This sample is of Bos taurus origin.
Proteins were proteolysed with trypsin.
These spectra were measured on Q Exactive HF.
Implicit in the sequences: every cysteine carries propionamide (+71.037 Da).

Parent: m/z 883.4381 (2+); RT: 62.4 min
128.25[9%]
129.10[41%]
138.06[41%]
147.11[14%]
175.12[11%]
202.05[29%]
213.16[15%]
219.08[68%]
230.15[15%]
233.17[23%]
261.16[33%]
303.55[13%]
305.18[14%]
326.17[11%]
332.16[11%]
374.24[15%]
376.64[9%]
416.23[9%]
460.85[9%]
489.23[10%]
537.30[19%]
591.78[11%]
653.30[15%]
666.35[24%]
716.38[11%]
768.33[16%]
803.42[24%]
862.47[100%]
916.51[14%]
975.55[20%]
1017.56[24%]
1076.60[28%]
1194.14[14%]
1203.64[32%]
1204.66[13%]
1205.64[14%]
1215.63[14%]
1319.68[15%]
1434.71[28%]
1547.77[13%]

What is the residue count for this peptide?
A total of 16 residues.

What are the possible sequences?
AM[Oxidation]IDNETLPVEYLGGK (0.99)

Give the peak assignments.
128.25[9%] [none]
129.10[41%] [y1-18]
138.06[41%] [none]
147.11[14%] [y1]
175.12[11%] [none]
202.05[29%] [none]
213.16[15%] [none]
219.08[68%] [b2]
230.15[15%] [none]
233.17[23%] [none]
261.16[33%] [y3]
303.55[13%] [none]
305.18[14%] [none]
326.17[11%] [internal-PVE]
332.16[11%] [b3]
374.24[15%] [y4]
376.64[9%] [none]
416.23[9%] [none]
460.85[9%] [none]
489.23[10%] [internal-PVEY]
537.30[19%] [y5]
591.78[11%] [none]
653.30[15%] [none]
666.35[24%] [y6]
716.38[11%] [none]
768.33[16%] [none]
803.42[24%] [none]
862.47[100%] [y8]
916.51[14%] [none]
975.55[20%] [y9]
1017.56[24%] [none]
1076.60[28%] [y10]
1194.14[14%] [none]
1203.64[32%] [none]
1204.66[13%] [none]
1205.64[14%] [y11]
1215.63[14%] [none]
1319.68[15%] [y12]
1434.71[28%] [y13]
1547.77[13%] [y14]

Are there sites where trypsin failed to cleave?
None present.